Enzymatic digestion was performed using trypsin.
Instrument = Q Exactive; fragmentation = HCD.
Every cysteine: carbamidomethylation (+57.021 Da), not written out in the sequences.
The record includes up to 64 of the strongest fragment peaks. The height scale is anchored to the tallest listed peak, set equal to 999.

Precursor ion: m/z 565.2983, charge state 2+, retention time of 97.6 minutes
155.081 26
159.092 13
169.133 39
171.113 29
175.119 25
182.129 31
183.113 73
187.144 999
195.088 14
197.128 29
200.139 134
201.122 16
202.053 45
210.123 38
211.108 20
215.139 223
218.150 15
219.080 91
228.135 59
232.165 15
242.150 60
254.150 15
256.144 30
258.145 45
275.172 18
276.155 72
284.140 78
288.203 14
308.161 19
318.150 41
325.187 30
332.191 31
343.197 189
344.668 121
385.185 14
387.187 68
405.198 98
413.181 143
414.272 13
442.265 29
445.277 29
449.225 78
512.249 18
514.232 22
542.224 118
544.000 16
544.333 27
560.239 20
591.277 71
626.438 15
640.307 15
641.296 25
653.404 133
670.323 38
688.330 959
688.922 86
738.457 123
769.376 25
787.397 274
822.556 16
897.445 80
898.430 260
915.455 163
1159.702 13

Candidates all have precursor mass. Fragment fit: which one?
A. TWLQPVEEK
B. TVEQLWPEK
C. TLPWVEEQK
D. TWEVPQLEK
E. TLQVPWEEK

E (TLQVPWEEK). Matched b and y ions: 2 for A, 2 for B, 3 for C, 1 for D and 10 for E.

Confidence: high
Identified fragments: y2 276.16, y3 405.20, y4 591.28, y5 688.33, y5++ 344.67, y6 787.40, y7 915.46, b2 215.14, b3 343.20, b4 442.27, y2-H2O 258.15, y3-H2O 387.19, y5-H2O 670.32, y7-H2O 897.45, y7-NH3 898.43, y7-H2O++ 449.23, b2-H2O 197.13, b3-H2O 325.19, a2 187.14, a4 414.27, int. QV-CO 200.14, int. QV 228.14, int. LQ 242.15, int. PW-CO 256.14, int. PW 284.14, int. PWE 413.18, int. VPWE 512.25, int. PWEE 542.22, imm W 159.09
Probable co-eluting peptide: AM[Oxidation]VAPQRPVVAILGGAK, charge 3, m/z 565.33; its peaks: y2 218.15, b2 219.08, y3 275.17, b3 318.15, y4 332.19, y5 445.28